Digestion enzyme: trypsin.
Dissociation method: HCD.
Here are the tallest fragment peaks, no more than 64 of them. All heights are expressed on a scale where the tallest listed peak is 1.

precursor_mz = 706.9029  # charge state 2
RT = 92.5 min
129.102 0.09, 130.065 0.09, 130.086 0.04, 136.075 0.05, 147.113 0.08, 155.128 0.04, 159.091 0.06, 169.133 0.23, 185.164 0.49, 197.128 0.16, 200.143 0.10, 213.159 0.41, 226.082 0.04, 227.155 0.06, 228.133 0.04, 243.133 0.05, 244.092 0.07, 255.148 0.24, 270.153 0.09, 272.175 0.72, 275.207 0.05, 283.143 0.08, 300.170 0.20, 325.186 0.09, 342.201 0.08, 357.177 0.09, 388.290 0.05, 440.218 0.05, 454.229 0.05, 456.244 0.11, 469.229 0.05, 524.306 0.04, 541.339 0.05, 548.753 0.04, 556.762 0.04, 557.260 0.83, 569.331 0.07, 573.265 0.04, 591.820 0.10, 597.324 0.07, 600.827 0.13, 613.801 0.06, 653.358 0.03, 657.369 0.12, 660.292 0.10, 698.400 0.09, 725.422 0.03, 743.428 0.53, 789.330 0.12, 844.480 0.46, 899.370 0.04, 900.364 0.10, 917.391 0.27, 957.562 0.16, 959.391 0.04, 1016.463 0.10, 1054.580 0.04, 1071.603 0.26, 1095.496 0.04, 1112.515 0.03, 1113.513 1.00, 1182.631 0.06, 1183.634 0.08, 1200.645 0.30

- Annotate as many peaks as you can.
  129.102 [y1-H2O+], 130.086 [y1-NH3+], 147.113 [y1+], 185.164 [a2+], 213.159 [b2+], 275.207 [y2+], 342.201 [b3+], 357.177 [internal LEN], 388.290 [y3+], 456.244 [b4+], 469.229 [internal PEEL], 569.331 [b5+], 591.820 [y10-H2O++], 597.324 [internal PEELK], 600.827 [y10++], 657.369 [y11++], 725.422 [y6-H2O+], 743.428 [y6+], 844.480 [y7+], 957.562 [y8+], 1054.580 [y9-NH3+], 1071.603 [y9+], 1182.631 [y10-H2O+], 1183.634 [y10-H2O+ isotope], 1200.645 [y10+]

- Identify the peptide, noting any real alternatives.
  VLENLTPEELKK
Assignment confidence: 99%